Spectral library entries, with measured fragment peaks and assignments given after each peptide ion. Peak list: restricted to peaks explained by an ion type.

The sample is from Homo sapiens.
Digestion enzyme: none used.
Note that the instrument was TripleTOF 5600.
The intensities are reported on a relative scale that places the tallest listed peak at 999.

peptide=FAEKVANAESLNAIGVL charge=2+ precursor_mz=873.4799
219.114 956 b2
356.195 445 int(VANA)
476.247 775 b4
515.264 489 b10-H2O++
575.334 597 b5
646.369 411 b6
673.343 911 b13++
760.409 709 b7
831.432 435 b8
1029.510 621 b10-H2O
1047.529 465 b10
1142.577 999 b11-H2O
1274.654 604 b12
1327.651 946 b13-H2O
1345.664 505 b13
Confidence: confident, 99%

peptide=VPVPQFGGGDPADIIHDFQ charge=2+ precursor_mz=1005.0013
110.074 120 imm H
278.182 110 b3-H2O
284.125 318 int(DPA)
393.260 234 b4
510.291 205 int(PADII)
528.222 185 y4-H2O
546.239 414 y4
641.285 106 y5-H2O
755.408 155 y6-NH3
772.392 111 y6
857.396 340 y16++
869.435 123 y7-H2O
931.975 154 b18++
940.467 116 y8-H2O
954.477 194 b10
1055.519 999 y9
1341.611 214 y13
1350.706 129 b14
1488.694 310 y14
Confidence: confident, 99%

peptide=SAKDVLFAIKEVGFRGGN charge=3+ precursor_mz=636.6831
402.207 762 b4
482.267 280 y9++
607.291 399 y6
614.345 400 b6
689.331 310 y7-NH3
706.369 999 y7
761.413 289 b7
818.392 416 y8-NH3
832.458 803 b8
835.400 742 y8
946.477 754 y9-NH3
963.502 782 y9
1076.580 336 y10
1147.634 343 y11
1506.838 459 y14
1621.857 518 y15
1749.999 401 y16
Confidence: confident, 99%